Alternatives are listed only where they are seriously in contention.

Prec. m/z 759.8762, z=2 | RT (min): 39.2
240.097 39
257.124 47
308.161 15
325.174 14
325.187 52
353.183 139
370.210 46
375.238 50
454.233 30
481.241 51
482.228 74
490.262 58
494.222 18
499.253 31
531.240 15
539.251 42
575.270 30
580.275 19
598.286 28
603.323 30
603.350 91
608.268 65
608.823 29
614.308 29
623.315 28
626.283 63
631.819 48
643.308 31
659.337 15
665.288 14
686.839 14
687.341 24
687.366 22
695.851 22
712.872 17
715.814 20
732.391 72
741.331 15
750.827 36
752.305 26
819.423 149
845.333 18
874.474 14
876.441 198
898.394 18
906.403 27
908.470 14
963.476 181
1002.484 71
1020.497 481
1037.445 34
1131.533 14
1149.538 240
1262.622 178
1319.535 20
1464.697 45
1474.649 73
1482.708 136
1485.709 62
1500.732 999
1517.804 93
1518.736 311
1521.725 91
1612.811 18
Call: QQLEGSGSELDSLR (confident)
Formula: C61H103N19O26; Matched intensity: 56%; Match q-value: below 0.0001
What each peak is:
| m/z | ion |
|---|---|
| 240.097 | b2-NH3 |
| 257.124 | b2 |
| 353.183 | b3-NH3 |
| 370.210 | b3 |
| 375.238 | y3 |
| 481.241 | b4-H2O |
| 482.228 | b4-NH3 |
| 490.262 | y4 |
| 499.253 | b4 |
| 539.251 | b5-NH3 |
| 575.270 | y11++ |
| 603.350 | y5 |
| 626.283 | b6-NH3 |
| 631.819 | y12++ |
| 643.308 | b6 |
| 686.839 | y13-H2O++ |
| 687.341 | y13-NH3++ |
| 695.851 | y13++ |
| 732.391 | y6 |
| 819.423 | y7 |
| 876.441 | y8 |
| 898.394 | b9-H2O |
| 963.476 | y9 |
| 1002.484 | y10-H2O |
| 1020.497 | y10 |
| 1131.533 | y11-H2O |
| 1149.538 | y11 |
| 1262.622 | y12 |
| 1518.736 | precursor |

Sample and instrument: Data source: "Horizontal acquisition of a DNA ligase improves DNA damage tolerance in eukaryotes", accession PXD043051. Origin (species): Adineta vaga. Sample conditions: material: whole animal soluble protein extract. The protein sample was treated with trypsin for digestion. Spectra from timsTOF Pro.